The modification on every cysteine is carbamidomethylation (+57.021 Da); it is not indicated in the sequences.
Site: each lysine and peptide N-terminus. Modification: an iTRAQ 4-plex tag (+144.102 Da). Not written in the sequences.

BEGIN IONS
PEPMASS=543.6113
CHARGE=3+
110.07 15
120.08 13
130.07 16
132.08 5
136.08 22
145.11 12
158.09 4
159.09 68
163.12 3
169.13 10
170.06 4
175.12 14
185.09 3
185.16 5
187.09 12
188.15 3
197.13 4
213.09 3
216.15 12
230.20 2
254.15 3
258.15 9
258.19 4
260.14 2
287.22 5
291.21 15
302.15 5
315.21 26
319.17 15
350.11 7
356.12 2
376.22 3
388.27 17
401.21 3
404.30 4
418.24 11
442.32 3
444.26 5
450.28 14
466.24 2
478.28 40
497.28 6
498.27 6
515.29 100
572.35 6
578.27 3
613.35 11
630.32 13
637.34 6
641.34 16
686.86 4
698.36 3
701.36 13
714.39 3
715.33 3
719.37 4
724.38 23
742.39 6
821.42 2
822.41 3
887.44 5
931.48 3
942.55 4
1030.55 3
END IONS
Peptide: AVYYTWADPVGSR (very high)
PTMs: only the fixed ones | Molecular formula: C73[13C]3H109N18[15N]O21 | Intensity explained: 73% | From protein: Intermembrane lipid transfer protein VPS13A (Vps13a, Q5H8C4) | Position in protein: 2437-2449 | Taxon: Mus musculus | Neutral mass: 1627.812 Da | Stretches of unproven order: G11-S12
Peaks accounted for: imm. Y 136.08, intact tag 145.11, y(1)-NH3 158.09, imm. W 159.09, internal-PV-CO 169.13, y(1) 175.12, internal-DP-CO 185.09, a(1) 188.15, internal-PV 197.13, internal-DP 213.09, b(1) 216.15, internal-PVG 254.15, y(5)^2 258.15, a(2) 287.22, y(3)-NH3 302.15, b(2) 315.21, y(3) 319.17, y(4)-NH3 401.21, y(4) 418.24, a(3) 450.28, b(3) 478.28, y(5)-H2O 497.28, y(5)-NH3 498.27, y(5) 515.29, a(4) 613.35, y(6) 630.32, b(4) 641.34, y(7) 701.36, a(5) 714.39, b(5)-H2O 724.38, b(5) 742.39, y(8) 887.44

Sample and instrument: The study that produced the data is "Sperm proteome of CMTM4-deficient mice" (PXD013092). The specimen is from Mus musculus. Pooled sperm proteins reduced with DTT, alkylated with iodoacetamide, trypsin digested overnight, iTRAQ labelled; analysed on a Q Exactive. Experimental condition: material: sperm; itraq mix: Cmtm4 knockout and wild type. Enzyme used for proteolysis: trypsin. Data acquired on Q Exactive.